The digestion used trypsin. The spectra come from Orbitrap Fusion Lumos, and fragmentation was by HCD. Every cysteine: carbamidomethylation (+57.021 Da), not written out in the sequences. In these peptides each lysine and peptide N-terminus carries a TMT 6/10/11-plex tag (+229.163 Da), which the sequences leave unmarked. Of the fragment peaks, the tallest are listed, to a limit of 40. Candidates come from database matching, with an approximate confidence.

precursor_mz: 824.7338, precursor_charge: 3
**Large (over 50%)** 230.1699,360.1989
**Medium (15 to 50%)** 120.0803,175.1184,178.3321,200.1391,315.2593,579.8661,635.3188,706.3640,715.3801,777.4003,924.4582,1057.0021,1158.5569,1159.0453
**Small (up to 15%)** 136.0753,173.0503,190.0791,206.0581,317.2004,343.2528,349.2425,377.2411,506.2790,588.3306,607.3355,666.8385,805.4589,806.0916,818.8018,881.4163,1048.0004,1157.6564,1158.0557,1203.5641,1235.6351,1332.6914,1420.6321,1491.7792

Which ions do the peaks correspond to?
175.1184: y1, 360.1989: y3, 377.2411: b1, 506.2790: b2, 635.3188: b3, 706.3640: b4, 777.4003: b5, 924.4582: b6, 1057.0021: b13^2, 1048.0004: b13-H2O^2, 349.2425: a1, 607.3355: a3, 120.0803: Imm-F, 136.0753: Imm-Y, 230.1699: whole tag

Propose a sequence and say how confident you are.
FEEAAFTCEYKYDGQR
Confidence: 99%

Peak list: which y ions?
y1 and y3.

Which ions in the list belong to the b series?
b1, b2, b3, b4, b5, b6 and b13.